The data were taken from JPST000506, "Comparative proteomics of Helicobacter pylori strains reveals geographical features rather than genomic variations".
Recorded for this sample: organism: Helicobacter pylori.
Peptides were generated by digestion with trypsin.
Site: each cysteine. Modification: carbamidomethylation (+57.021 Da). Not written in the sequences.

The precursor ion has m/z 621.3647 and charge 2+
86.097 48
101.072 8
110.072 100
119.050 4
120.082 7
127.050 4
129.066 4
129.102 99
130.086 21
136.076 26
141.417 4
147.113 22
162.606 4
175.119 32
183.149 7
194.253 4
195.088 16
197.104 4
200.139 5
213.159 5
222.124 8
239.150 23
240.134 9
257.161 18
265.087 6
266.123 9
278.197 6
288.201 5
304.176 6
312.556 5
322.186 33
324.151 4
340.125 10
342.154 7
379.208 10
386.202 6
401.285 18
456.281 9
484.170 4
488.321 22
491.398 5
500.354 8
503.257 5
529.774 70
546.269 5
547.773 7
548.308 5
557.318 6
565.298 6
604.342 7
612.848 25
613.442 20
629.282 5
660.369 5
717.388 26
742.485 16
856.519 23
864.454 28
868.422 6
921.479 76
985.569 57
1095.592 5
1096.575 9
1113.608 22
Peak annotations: y1 +R at 175.119, y2 +L at 288.201, y3 +L at 401.285, y4 +V at 500.354, y5 +L at 613.442, y6 +E at 742.485, y7 +N at 856.519, y8 +E at 985.569, y9 +Q at 1113.608, y9(2+) at 557.318, b2 +KQ at 257.161, b3 +E at 386.202, b5 +NE at 629.282, y9-18(2+) at 548.308, b2-18 at 239.150, b2-17 at 240.134, prec-17(2+) at 612.848, immonium L/I at 86.097, immonium Q at 101.072
Best match: KQENELVLLR
Confidence: weak, 50%
Other contenders: KQENEIVLLR (weak, 50%)
Precursor neutral mass: 1240.715 Da